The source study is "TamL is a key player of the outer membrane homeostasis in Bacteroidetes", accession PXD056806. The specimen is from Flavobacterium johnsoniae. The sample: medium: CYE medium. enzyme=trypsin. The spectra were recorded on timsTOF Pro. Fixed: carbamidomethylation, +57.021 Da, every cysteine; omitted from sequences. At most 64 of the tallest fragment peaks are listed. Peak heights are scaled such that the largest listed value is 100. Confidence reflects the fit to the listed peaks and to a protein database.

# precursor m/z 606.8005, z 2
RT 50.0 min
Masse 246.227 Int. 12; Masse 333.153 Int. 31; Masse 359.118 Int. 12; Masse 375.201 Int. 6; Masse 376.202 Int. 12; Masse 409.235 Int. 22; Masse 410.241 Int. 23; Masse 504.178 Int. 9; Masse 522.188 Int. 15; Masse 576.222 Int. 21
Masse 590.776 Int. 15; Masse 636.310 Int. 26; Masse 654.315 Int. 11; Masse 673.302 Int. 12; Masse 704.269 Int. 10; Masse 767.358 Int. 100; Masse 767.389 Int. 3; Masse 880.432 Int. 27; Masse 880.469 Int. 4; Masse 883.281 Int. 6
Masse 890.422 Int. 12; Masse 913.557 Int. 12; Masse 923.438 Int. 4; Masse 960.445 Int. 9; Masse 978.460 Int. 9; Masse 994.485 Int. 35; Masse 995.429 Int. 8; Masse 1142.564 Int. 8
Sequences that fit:
1. AFNINEDYVK | probable, 90%
Modified residues: none; Elemental formula: C55H81N13O18; Monoisotopic mass: 1211.5823 Da; Explained intensity: 45%; Cleavages seen: 3 of 9; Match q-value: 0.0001; Protein match: ATP-binding protein (Fjoh_3012, A5FFI7); Taxon: Flavobacterium johnsoniae; Measured neutral mass: 1211.586 Da
Matched peaks: y6 767.358 | y8 994.485 | b3 333.153 | y7 880.432 | internal NED 359.118 | internal FNI 375.201